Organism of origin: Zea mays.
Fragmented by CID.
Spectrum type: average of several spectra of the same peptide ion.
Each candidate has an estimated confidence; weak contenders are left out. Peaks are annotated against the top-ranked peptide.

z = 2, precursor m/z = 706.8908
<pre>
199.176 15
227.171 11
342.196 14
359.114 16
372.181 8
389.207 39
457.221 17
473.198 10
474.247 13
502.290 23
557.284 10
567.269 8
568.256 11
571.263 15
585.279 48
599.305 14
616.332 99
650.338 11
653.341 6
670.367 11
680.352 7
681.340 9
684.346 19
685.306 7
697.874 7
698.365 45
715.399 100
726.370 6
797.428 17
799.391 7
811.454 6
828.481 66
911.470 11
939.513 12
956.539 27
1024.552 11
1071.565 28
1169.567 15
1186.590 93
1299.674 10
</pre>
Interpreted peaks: 715.399 [y6+]; 616.332 [y5+]; 1186.590 [y10+]; 828.481 [y7+]; 585.279 [b5+]; 698.365 [b6+]; 389.207 [y3+]; 1071.565 [y9+]; 956.539 [y8+]; 502.290 [y4+]; 457.221 [b4+]; 797.428 [b7+]; 359.114 [internal-DDQ]; 199.176 [a2+]; 1169.567 [y10-NH3+]; 599.305 [y5-NH3+]; 342.196 [b3+]; 939.513 [y8-NH3+]; 911.470 [b8+]; 1024.552 [b9+]; 227.171 [b2+]; 670.367 [a6+]; 568.256 [b5-NH3+]; 650.338 [y11++]; 557.284 [a5+]; 1299.674 [y11+]; 681.340 [b6-NH3+]; 567.269 [b5-H2O+]; 372.181 [y3-NH3+]; 680.352 [b6-H2O+]; 697.874 [prec-H2O++]; 811.454 [y7-NH3+]
Top candidate: IIDDQLVNINQK
P(correct): 99%
Modifications: none | Calculated monoisotopic mass: 1411.7671 Da | Matched intensity: 91% | Cleavages seen: 9 of 11 | Protein: Methylenetetrahydrofolate reductase (NADH) 1 (Q9SE94) | Location: 423-434 | Taxon: Zea mays | Order not fixed by the main ion series: N10-K12